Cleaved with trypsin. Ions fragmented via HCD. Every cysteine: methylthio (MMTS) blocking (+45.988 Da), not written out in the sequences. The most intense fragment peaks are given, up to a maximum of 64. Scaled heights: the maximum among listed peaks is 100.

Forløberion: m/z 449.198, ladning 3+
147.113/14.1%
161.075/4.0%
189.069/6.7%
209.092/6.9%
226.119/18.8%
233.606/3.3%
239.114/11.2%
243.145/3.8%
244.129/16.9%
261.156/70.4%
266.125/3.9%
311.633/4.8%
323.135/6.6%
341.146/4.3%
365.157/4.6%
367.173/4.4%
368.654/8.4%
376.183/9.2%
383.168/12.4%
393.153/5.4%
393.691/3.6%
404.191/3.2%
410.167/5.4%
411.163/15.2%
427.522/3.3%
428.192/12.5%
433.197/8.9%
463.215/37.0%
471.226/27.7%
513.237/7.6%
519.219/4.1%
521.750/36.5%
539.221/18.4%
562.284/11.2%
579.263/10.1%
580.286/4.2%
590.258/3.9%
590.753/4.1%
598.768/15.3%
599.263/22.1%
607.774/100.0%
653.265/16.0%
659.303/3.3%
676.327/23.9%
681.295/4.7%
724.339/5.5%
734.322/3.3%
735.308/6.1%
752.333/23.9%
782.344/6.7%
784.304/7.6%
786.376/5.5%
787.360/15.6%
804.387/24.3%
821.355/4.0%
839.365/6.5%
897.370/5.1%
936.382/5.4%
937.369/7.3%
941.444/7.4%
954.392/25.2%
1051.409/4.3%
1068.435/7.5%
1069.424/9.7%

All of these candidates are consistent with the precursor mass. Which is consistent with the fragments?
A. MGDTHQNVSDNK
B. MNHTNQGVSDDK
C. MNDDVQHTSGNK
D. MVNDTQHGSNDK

It's A: MGDTHQNVSDNK. Series b and y, matched ions: 14 for A, 2 for B, 3 for C and 4 for D.

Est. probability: 0.99
Assigned peaks: 147.113: y1; 161.075: a2; 189.069: b2; 239.114: internal-TH; 243.145: y2-H2O; 244.129: y2-NH3; 261.156: y2; 266.125: internal-HQ; 367.173: internal-THQ; 376.183: y3; 393.691: y7-H2O++; 411.163: internal-GDTH; 463.215: y4; 471.226: y8++; 513.237: y9-NH3++; 521.750: y9++; 562.284: y5; 579.263: y10++; 598.768: y11-H2O++; 599.263: y11-NH3++; 607.774: y11++; 659.303: y6-NH3; 676.327: y6; 784.304: b7; 786.376: y7-H2O; 787.360: y7-NH3; 804.387: y7; 941.444: y8